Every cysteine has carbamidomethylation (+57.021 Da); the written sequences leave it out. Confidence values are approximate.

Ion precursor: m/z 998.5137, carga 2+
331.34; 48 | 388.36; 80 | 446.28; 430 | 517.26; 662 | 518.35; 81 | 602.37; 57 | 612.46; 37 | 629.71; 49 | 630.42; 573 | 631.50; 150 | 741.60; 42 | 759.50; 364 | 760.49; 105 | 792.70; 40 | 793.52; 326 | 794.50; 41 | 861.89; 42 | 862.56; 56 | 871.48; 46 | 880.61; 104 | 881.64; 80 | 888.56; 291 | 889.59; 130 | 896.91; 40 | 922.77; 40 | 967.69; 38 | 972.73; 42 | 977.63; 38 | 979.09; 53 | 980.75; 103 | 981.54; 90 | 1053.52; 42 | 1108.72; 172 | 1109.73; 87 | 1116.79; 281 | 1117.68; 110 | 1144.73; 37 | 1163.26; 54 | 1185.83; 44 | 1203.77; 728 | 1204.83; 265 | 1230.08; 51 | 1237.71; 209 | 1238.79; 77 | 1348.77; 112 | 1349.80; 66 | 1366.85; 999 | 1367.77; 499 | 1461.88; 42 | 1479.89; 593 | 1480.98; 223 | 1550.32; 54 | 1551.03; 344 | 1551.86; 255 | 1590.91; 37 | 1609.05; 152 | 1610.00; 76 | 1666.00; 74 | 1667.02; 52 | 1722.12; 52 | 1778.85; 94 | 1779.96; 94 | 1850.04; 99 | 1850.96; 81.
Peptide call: [+26.0157]-TFIEIYSDLEELADIAK (85%) or anything else (15%)
Mods: an acetaldehyde adduct on the N-terminus | Intensity explained: 88% | Backbone bonds with an ion: 12 of 16
Ion assignments: y(3) (331.34), y(4) (446.28), y(7) (759.50), y(8) (888.56), y(10) (1116.79), y(11) (1203.77), y(12) (1366.85), y(13) (1479.89), y(14) (1609.05), y(15) (1722.12), y(15)++ (861.89), b(3) (388.36), b(6) (793.52), b(7) (880.61), b(9) (1108.72), b(10) (1237.71), b(13) (1551.03), b(14) (1666.00), b(15) (1778.85), b(16) (1850.04), y(7)-H2O (741.60), y(8)-NH3 (871.48), y(11)-H2O (1185.83), y(14)-H2O (1590.91), b(7)-H2O (862.56), b(8)-H2O (977.63), a(8) (967.69), b(4) or y(5) (517.26), y(6) or b(5) (630.42), b(11)-H2O or y(12)-H2O (1348.77), y(7) iso1 (760.49), b(6) iso1 (794.50), y(8) iso1 (889.59), b(9) iso1 (1109.73), y(10) iso1 (1117.68), y(11) iso1 (1204.83), b(10) iso1 (1238.79), y(12) iso1 (1367.77), y(13) iso1 (1480.98), b(13) iso1 (1551.86), y(14) iso1 (1610.00), b(14) iso1 (1667.02), b(15) iso1 (1779.96), b(16) iso1 (1850.96)

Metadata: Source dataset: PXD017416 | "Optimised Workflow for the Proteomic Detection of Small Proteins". This sample is of Bacillus subtilis subsp. subtilis str. 168 origin. Recorded for this sample: strain: 168 trp+; material: cells (intracellular proteins); extract: Lys-C digest; method: LTQ Orbitrap Elite, CID. The peptide ions were fragmented by CID. Expect fragment mass errors of up to 0.5 m/z.